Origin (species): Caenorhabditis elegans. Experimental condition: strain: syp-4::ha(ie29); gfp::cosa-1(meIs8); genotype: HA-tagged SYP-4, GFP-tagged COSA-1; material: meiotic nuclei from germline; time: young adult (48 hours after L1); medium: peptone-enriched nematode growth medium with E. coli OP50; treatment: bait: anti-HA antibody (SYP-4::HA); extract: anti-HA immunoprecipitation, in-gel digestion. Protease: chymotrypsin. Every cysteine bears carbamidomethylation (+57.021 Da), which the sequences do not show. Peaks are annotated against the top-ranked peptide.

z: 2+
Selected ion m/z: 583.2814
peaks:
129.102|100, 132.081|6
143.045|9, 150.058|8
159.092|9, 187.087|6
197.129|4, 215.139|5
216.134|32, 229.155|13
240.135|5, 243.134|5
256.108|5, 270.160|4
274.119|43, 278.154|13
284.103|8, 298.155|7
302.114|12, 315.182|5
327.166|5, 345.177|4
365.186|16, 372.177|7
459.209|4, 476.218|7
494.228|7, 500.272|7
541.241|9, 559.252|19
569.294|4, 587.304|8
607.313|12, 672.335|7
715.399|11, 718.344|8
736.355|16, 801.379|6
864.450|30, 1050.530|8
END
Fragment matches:
* 150.058 = y1
* 159.092 = Imm-W
* 215.139 = internal-EI-CO
* 216.134 = internal-SK
* 243.134 = internal-EI
* 274.119 = a2
* 278.154 = y2
* 284.103 = b2-H2O
* 302.114 = b2
* 315.182 = internal-WK
* 327.166 = internal-ESK-H2O
* 345.177 = internal-ESK
* 365.186 = y3
* 372.177 = internal-EIE
* 459.209 = internal-EIES
* 476.218 = y4-H2O
* 494.228 = y4
* 500.272 = internal-KEIE
* 541.241 = b4-H2O
* 559.252 = b4
* 607.313 = y5
* 672.335 = b5
* 718.344 = y6-H2O
* 736.355 = y6
* 801.379 = b6
* 864.450 = y7
* 1050.530 = y8
Possible peptides: {"DWKEIESKM": "secure"}
Modified residues: none
Molecular formula: C51H80N12O17S
Precursor mass error: -0.2 ppm
Explained intensity: 63%
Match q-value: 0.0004
Termini: one end was not made by the enzyme